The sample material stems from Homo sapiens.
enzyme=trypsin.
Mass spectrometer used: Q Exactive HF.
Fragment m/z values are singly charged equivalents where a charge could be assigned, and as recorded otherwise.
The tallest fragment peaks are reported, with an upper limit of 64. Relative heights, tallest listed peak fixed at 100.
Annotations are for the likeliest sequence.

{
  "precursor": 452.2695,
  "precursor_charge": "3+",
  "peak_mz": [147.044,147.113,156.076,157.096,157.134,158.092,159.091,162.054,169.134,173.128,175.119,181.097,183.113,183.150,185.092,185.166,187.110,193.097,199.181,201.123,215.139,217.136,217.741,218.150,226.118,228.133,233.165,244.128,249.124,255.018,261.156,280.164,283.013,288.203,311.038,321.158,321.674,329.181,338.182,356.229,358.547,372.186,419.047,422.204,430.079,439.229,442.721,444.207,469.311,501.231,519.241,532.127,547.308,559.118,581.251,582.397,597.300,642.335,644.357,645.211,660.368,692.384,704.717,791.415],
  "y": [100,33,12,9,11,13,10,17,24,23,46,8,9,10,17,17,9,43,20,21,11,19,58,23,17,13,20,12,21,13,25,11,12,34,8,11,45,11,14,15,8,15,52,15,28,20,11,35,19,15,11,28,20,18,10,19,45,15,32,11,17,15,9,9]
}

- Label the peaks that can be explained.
  y(1) (147.113); y(2) (218.150); y(5) (547.308); y(6) (644.357); b(3) (356.229); b(4) (469.311); b(5) (582.397); y(2)-NH3 (201.123); y(3)-H2O (329.181); b(2)-NH3 (226.118)

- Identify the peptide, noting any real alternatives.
  1. KNLLLEPSLEAK [99%]

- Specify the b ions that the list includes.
  b3, b4 and b5.

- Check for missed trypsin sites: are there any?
  missed=1; after K1.

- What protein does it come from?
  Vacuolar protein sorting-associated protein 37A (VPS37A, Q8NEZ2), residues 282 to 293.